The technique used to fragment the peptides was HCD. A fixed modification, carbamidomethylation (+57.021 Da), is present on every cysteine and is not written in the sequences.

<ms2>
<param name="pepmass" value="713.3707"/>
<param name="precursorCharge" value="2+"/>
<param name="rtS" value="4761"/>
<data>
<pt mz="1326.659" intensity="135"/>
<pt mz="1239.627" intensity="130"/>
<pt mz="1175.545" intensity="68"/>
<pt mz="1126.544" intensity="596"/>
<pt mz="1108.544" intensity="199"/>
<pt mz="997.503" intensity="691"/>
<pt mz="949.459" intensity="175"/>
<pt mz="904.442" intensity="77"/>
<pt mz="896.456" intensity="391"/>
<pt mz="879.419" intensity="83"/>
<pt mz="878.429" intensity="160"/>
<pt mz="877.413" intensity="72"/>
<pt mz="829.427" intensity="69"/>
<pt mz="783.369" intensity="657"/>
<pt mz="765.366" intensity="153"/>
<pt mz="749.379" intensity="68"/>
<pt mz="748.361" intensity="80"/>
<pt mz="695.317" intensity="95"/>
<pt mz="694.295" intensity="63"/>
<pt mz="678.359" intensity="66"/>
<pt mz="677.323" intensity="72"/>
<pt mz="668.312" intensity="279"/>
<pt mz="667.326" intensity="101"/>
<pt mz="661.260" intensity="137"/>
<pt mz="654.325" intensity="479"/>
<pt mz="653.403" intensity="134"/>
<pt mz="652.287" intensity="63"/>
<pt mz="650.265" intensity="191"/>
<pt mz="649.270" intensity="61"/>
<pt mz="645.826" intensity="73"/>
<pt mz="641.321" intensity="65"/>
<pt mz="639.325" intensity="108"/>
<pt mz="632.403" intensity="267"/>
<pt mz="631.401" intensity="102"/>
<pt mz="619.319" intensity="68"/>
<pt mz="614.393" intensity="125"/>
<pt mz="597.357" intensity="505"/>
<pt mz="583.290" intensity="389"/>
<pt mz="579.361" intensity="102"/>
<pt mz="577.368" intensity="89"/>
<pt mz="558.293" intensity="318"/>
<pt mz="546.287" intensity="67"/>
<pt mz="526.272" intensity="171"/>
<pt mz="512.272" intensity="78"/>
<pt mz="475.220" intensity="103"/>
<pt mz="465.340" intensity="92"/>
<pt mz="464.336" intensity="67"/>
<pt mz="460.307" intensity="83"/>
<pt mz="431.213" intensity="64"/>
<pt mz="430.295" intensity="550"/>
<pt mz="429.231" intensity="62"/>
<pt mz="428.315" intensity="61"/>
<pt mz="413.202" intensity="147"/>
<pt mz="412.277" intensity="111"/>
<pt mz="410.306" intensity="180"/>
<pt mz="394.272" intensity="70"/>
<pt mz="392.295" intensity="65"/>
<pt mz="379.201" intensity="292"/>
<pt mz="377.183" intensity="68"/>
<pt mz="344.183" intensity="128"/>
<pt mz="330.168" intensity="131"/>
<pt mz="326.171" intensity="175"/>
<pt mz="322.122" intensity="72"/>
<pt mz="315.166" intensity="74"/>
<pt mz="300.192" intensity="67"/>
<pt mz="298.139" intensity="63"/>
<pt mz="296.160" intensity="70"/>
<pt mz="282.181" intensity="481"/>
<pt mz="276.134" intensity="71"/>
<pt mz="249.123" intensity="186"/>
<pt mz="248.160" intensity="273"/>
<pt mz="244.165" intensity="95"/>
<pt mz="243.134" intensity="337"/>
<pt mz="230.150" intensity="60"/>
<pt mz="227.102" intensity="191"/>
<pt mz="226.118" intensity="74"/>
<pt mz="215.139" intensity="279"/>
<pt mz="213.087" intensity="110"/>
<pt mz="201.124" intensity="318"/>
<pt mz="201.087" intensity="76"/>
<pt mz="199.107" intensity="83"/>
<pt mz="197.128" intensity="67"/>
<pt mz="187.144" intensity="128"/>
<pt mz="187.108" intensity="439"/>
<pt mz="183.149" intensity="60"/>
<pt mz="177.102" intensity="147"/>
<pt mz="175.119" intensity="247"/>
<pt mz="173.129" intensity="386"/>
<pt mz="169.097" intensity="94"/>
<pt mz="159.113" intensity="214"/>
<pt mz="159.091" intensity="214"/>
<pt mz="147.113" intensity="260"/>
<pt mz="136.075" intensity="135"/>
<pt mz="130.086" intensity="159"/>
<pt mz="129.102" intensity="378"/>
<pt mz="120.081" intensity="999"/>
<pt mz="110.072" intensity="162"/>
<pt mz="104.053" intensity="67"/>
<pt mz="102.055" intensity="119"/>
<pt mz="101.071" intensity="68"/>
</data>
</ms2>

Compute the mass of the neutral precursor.
The m/z less the proton mass (1.00728), all multiplied by 2, is 1424.727 Da.

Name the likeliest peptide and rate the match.
VSIETIEAGFMTK
Certainty: very strong, 99%

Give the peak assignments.
y1 = 147.113, y2 = 248.160, y3 = 379.201, y4 = 526.272, y5 = 583.290, y6 = 654.325, y7 = 783.369, y8 = 896.456, y9 = 997.503, y10 = 1126.544, y11 = 1239.627, y12 = 1326.659, b2 = 187.108, b3 = 300.192, b4 = 429.231, y1-18 = 129.102, y1-17 = 130.086, y2-18 = 230.150, y7-18 = 765.366, b2-18 = 169.097, b3-18 = 282.181, b5-18 = 512.272, a2 = 159.113, internal SI-28 = 173.129, internal TI-28 = 187.144, internal TI-18 = 197.128, internal EA = 201.087, internal SI = 201.124, internal TI = 215.139, internal IE = 243.134, internal AGF = 276.134, internal IET-18 = 326.171, internal SIE = 330.168, internal IET = 344.183, internal SIET = 431.213, imm(E) = 102.055, imm(M) = 104.053, imm(F) = 120.081

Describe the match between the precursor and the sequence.
m/z (calc) = 713.3683; error = +3.3 ppm.

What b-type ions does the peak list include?
b2, b3 and b4.

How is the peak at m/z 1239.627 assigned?
m/z 1239.627 = y11; the last 11 residues (IETIEAGFMTK), charge 1+.

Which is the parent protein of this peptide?
Isocitrate dehydrogenase [NADP] cytoplasmic (IDH1, O75874), residues 362 to 374.